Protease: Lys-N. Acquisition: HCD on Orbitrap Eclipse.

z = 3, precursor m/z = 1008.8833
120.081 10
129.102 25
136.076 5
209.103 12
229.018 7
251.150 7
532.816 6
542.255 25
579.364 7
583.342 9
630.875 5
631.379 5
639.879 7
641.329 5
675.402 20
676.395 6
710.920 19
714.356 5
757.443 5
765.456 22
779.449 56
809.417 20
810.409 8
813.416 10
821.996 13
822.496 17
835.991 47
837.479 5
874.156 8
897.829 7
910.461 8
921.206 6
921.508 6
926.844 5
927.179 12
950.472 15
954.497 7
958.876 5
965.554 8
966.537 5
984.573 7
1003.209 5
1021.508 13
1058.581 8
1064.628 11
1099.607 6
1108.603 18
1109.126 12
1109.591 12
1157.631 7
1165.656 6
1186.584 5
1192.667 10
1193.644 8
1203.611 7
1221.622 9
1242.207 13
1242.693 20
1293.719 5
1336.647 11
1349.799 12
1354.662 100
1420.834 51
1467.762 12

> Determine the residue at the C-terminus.
Aspartate, i.e. D.

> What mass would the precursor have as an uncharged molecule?
Mass (neutral) 3023.628 Da, computed as (m/z − 1.00728) × 3.

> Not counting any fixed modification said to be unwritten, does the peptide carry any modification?
Yes, report carbamidomethylation on C6.

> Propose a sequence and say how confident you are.
  KLLSHC(+57.02)LLVTLAAHLPAEFTPAVHASLD: 99%

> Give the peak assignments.
y5 (542.255) | y6 +V (641.329) | y8 +PA (809.417) | y9 +T (910.461) | y11 +EF (1186.584) | y13 +PA (1354.662) | y14 +L (1467.762) | b5 (579.364) | b8 +C(+57.02)LL (965.554) | b9 +V (1064.628) | b9^2 (532.816) | b10 +T (1165.656) | b10^2 (583.342) | b11^2 +L (639.879) | b12 +A (1349.799) | b12^2 (675.402) | b13 +A (1420.834) | b13^2 (710.920) | b14^2 +H (779.449) | b15^2 +L (835.991) | b18^2 +PAE (984.573) | b20^2 +FT (1108.603) | b22^2 +PA (1192.667) | b23^2 +V (1242.207) | y13-H2O (1336.647) | b11-H2O^2 (630.875) | b11-NH3^2 (631.379) | b20-H2O^2 (1099.607) | p-NH3^3 (1003.209) | internal AH (209.103) | internal HL (251.150) | imm(F) (120.081)

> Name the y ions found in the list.
y5, y6, y8, y9, y11, y13 and y14.

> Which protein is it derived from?
Hemoglobin subunit alpha (HBA1, P69905), residues 100 to 127.

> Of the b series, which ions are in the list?
b5, b8, b9, b10, b11, b12, b13, b14, b15, b18, b20, b22 and b23.